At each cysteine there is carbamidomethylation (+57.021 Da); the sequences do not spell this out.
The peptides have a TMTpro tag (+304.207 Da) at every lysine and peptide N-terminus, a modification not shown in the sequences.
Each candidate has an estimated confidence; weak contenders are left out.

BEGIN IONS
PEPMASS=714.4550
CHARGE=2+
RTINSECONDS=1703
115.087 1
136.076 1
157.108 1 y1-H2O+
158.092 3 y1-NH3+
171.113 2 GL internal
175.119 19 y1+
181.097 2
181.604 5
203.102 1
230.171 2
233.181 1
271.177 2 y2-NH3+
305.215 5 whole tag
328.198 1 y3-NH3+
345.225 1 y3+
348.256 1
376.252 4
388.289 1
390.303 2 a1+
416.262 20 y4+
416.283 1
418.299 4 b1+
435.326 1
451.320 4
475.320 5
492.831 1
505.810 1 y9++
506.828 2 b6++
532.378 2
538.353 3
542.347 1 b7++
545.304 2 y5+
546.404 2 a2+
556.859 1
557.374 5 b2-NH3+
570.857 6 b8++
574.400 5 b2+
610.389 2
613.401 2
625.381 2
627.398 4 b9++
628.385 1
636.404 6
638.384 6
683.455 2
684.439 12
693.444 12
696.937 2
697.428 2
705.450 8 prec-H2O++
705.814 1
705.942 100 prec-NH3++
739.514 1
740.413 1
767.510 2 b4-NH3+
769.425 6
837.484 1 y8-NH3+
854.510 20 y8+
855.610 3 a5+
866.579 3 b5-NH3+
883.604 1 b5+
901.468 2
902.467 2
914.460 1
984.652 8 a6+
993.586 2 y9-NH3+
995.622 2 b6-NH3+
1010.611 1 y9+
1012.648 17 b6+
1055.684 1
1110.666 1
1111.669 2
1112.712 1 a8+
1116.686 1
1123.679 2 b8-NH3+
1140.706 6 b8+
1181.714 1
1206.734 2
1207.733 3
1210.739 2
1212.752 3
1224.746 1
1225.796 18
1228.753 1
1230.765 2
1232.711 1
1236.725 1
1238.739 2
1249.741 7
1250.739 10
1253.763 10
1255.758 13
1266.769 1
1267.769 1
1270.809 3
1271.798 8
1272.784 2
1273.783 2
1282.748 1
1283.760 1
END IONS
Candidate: LRPLVEAGLR
Match probability: 99%
Calculated monoisotopic mass: 1426.8945 Da | From protein: Delta-aminolevulinic acid dehydratase (Alad, P10518) | Species: Mus musculus | Neutral mass: 1426.895 Da | Stretches of unproven order: P3-V5

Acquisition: The biological material was derived from Mus musculus. Sample conditions: multiplex: pooled TMTpro-16plex channels of mixed experimental conditions. Proteolysis: trypsin. Data were collected with HCD fragmentation on Orbitrap Eclipse.